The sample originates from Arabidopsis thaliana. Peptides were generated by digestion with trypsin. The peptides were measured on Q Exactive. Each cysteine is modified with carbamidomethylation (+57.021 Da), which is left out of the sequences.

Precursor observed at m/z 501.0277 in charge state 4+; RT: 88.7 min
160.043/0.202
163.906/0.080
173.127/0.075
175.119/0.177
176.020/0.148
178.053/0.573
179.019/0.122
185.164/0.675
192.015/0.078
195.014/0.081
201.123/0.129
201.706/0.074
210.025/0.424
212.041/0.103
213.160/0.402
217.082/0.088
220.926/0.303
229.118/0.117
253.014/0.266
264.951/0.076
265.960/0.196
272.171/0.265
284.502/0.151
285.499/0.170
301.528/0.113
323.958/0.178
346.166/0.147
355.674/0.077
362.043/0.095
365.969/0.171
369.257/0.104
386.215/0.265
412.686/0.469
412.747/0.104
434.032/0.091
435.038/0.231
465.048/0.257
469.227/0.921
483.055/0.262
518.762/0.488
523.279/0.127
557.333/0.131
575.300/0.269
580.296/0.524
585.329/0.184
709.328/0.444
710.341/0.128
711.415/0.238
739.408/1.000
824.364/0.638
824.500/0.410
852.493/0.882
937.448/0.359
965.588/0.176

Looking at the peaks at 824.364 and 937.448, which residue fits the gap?
The gap is 113.084, which matches leucine or isoleucine (L/I), residue mass 113.084.

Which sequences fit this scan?
1. VLRESPGLLVLDEGHNPR (99%)

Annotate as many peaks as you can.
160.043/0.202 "unknown"
163.906/0.080 "unknown"
173.127/0.075 "unknown"
175.119/0.177 "y1"
176.020/0.148 "unknown"
178.053/0.573 "unknown"
179.019/0.122 "unknown"
185.164/0.675 "a2"
192.015/0.078 "unknown"
195.014/0.081 "unknown"
201.123/0.129 "int LD-CO"
201.706/0.074 "unknown"
210.025/0.424 "unknown"
212.041/0.103 "unknown"
213.160/0.402 "b2"
217.082/0.088 "int ES"
220.926/0.303 "unknown"
229.118/0.117 "int LD"
253.014/0.266 "unknown"
264.951/0.076 "unknown"
265.960/0.196 "unknown"
272.171/0.265 "y2"
284.502/0.151 "unknown"
285.499/0.170 "unknown"
301.528/0.113 "unknown"
323.958/0.178 "unknown"
346.166/0.147 "y6-H2O++"
355.674/0.077 "unknown"
362.043/0.095 "unknown"
365.969/0.171 "unknown"
369.257/0.104 "b3"
386.215/0.265 "y3"
412.686/0.469 "y7++"
412.747/0.104 "unknown"
434.032/0.091 "unknown"
435.038/0.231 "unknown"
465.048/0.257 "unknown"
469.227/0.921 "y8++"
483.055/0.262 "unknown"
518.762/0.488 "y9++"
523.279/0.127 "unknown"
557.333/0.131 "unknown"
575.300/0.269 "y10++"
580.296/0.524 "y5"
585.329/0.184 "b5"
709.328/0.444 "unknown"
710.341/0.128 "unknown"
711.415/0.238 "a7"
739.408/1.000 "b7"
824.364/0.638 "y7"
824.500/0.410 "a8"
852.493/0.882 "b8"
937.448/0.359 "y8"
965.588/0.176 "unknown"

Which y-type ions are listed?
y1, y2, y3, y5, y7, y8, y9 and y10.

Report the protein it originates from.
SNF2 domain-containing protein CLASSY 1 (CLSY1, Q9M297), residues 838 to 855; it is shared, with other genes numbering 8.

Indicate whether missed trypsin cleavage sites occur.
1, located after R3.